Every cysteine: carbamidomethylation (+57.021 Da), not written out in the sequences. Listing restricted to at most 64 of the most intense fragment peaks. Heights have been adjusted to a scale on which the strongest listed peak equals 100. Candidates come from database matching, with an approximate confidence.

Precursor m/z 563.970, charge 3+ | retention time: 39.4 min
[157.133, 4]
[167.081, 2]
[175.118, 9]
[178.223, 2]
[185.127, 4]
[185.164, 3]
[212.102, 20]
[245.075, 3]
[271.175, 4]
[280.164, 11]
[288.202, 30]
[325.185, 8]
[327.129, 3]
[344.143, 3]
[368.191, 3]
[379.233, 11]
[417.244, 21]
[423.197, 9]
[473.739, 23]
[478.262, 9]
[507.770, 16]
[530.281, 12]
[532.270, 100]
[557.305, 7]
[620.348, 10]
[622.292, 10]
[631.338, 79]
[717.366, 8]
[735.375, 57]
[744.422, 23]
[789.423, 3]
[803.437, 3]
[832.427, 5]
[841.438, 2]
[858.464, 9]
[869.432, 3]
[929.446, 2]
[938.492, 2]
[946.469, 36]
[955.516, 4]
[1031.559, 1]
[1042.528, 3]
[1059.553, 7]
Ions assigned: 175.12 -> y1, 288.20 -> y2, 417.24 -> y3, 532.27 -> y4, 631.34 -> y5, 744.42 -> y6, 858.46 -> y7, 955.52 -> y8, 478.26 -> y8²⁺, 185.13 -> b2, 620.35 -> b6, 735.38 -> b7, 368.19 -> b7²⁺, 832.43 -> b8, 946.47 -> b9, 473.74 -> b9²⁺, 1059.55 -> b10, 530.28 -> b10²⁺, 271.18 -> y2-NH3, 841.44 -> y7-NH3, 938.49 -> y8-NH3, 717.37 -> b7-H2O, 929.45 -> b9-NH3, 1042.53 -> b10-NH3, 157.13 -> a2, 1031.56 -> a10, 212.10 -> int PN, 245.08 -> int DE, 325.19 -> int PNL, 327.13 -> int DPN, 344.14 -> int VDE, 423.20 -> int HGLD
Putative peptide: LAQHGLDPNLVDEIR (prob. 0.99)
PTMs: none | Chemical formula: C73H120N22O24 | Cleavages seen: 10 of 14 | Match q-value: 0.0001 | Taxon: Mycolicibacterium smegmatis | Observed mass: 1688.888 Da

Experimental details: Organism of origin: Mycolicibacterium smegmatis. Conditions of this sample: material: cells; genotype: ApeB-FLAG; treatment: anhydrotetracycline induction; dose: 10 ng/mL anhydrotetracycline; time: stationary phase (24 h); medium: Middlebrook 7H9 with 0.2% glycerol and 0.05% Tween 80; extract: anti-FLAG immunoprecipitation eluate. Protein cleavage by trypsin. Tandem mass spectra were obtained on Orbitrap Fusion Lumos by means of HCD fragmentation.